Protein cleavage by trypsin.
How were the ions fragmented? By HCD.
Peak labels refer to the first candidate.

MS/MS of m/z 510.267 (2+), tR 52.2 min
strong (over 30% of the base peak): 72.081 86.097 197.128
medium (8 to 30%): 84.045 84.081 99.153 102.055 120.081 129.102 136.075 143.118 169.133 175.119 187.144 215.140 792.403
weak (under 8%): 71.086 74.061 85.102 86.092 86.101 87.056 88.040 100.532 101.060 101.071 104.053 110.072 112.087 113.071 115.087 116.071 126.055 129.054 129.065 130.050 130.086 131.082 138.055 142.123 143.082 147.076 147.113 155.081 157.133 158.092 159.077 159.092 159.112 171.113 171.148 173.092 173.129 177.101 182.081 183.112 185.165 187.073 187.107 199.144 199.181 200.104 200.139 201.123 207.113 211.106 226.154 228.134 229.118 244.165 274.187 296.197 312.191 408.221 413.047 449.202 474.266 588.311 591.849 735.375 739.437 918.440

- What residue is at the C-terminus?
  Arginine (R)

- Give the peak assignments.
  y1 +R at 175.119, y2 +V at 274.187, y4 +AE at 474.266, y5 +N at 588.311, y6 +F at 735.375, y7 +G at 792.403, b3 +GGI at 228.134, y1-NH3 at 158.092, a2 at 87.056, a3 at 200.139, imm. V at 72.081, imm. E-H2O at 84.045, imm. L/I at 86.097, imm. E at 102.055, imm. R-NH3 at 112.087, imm. F at 120.081

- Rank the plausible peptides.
  GGIGFNAEVR - high

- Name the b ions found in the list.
  b3.

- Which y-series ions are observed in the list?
  y1, y2, y4, y5, y6 and y7.